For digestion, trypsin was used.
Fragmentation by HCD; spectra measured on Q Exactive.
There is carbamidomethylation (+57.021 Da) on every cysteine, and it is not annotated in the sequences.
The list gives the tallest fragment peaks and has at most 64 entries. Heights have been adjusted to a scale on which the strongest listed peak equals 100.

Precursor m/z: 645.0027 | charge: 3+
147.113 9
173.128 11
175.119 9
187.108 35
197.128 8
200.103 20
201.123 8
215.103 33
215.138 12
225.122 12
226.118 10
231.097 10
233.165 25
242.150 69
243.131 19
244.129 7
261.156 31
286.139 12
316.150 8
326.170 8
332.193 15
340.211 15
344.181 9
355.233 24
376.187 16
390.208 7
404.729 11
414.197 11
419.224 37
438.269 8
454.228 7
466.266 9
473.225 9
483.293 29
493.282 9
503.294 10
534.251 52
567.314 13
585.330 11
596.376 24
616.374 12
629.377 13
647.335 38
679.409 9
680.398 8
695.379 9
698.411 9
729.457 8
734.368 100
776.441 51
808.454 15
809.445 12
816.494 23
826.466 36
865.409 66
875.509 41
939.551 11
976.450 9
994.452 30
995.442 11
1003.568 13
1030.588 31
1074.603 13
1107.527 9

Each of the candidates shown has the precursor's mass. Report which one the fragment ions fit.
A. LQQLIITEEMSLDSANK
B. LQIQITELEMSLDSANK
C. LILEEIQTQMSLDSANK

LQIQITELEMSLDSANK, candidate B. Matched b and y fragment ions: 13 for A, 16 for B and 8 for C.

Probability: 99%
Ions assigned: [(734.368, "y(7)+"), (242.150, "b(2)+"), (865.409, "y(8)+"), (534.251, "y(5)+"), (647.335, "y(6)+"), (419.224, "y(4)+"), (826.466, "b(7)+"), (261.156, "y(2)+"), (994.452, "y(9)+"), (483.293, "b(4)+"), (355.233, "b(3)+"), (596.376, "b(5)+"), (243.131, "internal EL"), (332.193, "y(3)+"), (808.454, "b(7)-H2O+"), (215.138, "internal IT"), (809.445, "b(7)-NH3+"), (225.122, "b(2)-NH3+"), (939.551, "b(8)+"), (173.128, "internal SL-CO"), (231.097, "internal TE"), (344.181, "internal ITE"), (1107.527, "y(10)+"), (147.113, "y(1)+"), (679.409, "b(6)-H2O+"), (466.266, "b(4)-NH3+"), (473.225, "internal TELE"), (316.150, "internal SLD"), (680.398, "b(6)-NH3+"), (326.170, "internal ITE-H2O"), (197.128, "internal IT-H2O"), (201.123, "internal SL"), (244.129, "y(2)-NH3+")]
Likely also present: FIDVSLLITNR, charge 2, m/z 645.87; its peaks: y(1)+ 175.119, b(3)+ 376.187, y(3)+ 390.208, y(4)+ 503.294, y(5)+ 616.374, y(6)+ 729.457, y(7)+ 816.494, y(9)+ 1030.588